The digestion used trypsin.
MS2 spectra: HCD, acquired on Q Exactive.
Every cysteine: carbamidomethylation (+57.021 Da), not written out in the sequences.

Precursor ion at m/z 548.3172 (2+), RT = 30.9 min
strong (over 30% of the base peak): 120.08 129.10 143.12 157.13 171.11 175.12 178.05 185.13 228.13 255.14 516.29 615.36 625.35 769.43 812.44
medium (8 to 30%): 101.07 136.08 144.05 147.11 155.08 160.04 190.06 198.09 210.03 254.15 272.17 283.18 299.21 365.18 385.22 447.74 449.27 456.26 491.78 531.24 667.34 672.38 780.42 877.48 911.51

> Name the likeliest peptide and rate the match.
GLGVPGVVANGR
Probability correct: 0.99

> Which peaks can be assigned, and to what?
a2 (143.12); b2 (171.11); y1 (175.12); b3 (228.13); internal GVP (254.15); y8^2 (385.22); y5 (516.29); y6 (615.36); y7 (672.38); y8 (769.43)